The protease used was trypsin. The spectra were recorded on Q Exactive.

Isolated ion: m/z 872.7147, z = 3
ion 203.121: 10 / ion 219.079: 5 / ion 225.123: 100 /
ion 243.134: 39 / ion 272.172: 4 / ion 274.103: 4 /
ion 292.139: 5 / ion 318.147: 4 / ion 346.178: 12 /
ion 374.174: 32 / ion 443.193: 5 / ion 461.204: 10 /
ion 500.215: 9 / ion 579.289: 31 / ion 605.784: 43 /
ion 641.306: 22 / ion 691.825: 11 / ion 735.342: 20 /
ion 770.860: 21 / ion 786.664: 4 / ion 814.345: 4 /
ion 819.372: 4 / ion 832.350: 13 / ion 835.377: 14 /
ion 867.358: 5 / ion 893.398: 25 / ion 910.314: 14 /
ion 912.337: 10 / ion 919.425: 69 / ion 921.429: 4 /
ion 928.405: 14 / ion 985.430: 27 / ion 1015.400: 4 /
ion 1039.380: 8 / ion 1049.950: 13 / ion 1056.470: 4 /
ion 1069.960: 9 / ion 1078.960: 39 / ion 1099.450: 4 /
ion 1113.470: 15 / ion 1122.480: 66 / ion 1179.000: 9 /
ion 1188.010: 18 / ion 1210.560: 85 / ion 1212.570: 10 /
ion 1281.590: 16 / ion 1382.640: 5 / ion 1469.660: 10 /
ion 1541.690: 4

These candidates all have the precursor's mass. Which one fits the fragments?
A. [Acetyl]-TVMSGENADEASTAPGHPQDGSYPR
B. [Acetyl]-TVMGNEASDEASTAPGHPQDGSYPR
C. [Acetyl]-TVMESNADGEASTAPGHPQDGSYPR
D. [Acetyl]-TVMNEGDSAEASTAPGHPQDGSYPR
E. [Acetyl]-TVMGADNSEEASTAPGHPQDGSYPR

Candidate A. Ion types: b and y; matched: 21 for A, 17 for B, 16 for C, 16 for D and 16 for E.

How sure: almost certain, 99%
Fragment assignments: 225.123 -> b2-H2O; 1210.560 -> y11; 919.425 -> y8; 605.784 -> y11++; 243.134 -> b2; 374.174 -> b3; 579.289 -> y5; 985.430 -> y19++; 641.306 -> y12++; 770.860 -> y15++; 735.342 -> y14++; 1281.590 -> y12; 1113.470 -> y22-NH3++; 835.377 -> y16++; 928.405 -> y18++; 832.350 -> b8; 1049.950 -> y20++; 346.178 -> a3; 691.825 -> y13++; 461.204 -> b4; 1469.660 -> y14; 500.215 -> b5-H2O; 1069.960 -> y21-NH3++; 1179.000 -> y23-NH3++; 219.079 -> int(MS); 292.139 -> int(PGH); 443.193 -> b4-H2O; 1382.640 -> y13; 272.172 -> y2; 274.103 -> int(SGE); 318.147 -> int(VMS); 814.345 -> b8-H2O; 1056.470 -> y9